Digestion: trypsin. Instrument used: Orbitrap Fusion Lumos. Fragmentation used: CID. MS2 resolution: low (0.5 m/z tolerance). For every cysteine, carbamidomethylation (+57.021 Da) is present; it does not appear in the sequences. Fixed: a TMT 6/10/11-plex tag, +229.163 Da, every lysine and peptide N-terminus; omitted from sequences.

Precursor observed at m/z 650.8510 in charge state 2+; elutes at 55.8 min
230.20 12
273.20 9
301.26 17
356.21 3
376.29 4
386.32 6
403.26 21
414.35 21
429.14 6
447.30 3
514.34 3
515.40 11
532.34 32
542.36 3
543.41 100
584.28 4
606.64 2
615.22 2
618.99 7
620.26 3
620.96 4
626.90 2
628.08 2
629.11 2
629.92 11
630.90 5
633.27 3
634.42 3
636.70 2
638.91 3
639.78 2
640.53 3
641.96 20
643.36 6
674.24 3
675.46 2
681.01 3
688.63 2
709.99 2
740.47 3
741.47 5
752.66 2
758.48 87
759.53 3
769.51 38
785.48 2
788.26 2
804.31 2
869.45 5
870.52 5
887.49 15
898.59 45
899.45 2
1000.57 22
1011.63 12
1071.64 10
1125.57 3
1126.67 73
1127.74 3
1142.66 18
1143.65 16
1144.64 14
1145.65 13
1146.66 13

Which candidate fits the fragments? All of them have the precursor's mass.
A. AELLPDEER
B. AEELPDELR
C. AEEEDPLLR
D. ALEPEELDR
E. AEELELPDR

The answer is D. b and y ions matched to peaks: 5 for A, 6 for B, 4 for C, 13 for D and 5 for E.

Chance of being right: 0.99
Assignments: 273.20 y2-NH3 or a1; 301.26 b1; 403.26 y3; 414.35 b2; 514.34 y4-H2O; 515.40 a3; 532.34 y4; 543.41 b3; 640.53 b4; 641.96 prec-H2O^2+; 643.36 y5-H2O; 740.47 y6-H2O; 758.48 y6; 759.53 y6 iso1; 769.51 b5; 869.45 y7-H2O; 887.49 y7; 898.59 b6; 899.45 b6 iso1; 1000.57 y8; 1011.63 b7; 1126.67 b8; 1127.74 b8 iso1